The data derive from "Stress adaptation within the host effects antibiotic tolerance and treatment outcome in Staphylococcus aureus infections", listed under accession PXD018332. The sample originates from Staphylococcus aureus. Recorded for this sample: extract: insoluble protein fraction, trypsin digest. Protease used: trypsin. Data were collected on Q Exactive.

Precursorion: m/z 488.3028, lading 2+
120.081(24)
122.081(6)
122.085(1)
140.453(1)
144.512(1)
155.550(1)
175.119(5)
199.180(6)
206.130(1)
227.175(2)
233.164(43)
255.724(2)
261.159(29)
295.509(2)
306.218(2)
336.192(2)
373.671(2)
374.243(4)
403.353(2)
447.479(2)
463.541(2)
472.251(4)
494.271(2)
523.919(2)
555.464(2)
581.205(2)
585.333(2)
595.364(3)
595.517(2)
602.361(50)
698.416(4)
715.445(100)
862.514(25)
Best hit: LFLINSLR, probability 0.50; else IFLINSLR, probability 0.50
Leucine and isoleucine cannot be told apart here.
Peak labels, assuming the first: 175.12 is y1; 602.36 is y5; 715.45 is y6; 862.51 is y7; 261.16 is b2; 374.24 is b3; 472.25 is y4-17; 585.33 is y5-17; 698.42 is y6-17; 233.16 is a2; 199.18 is int LI-28; 227.18 is int LI; 120.08 is Imm-F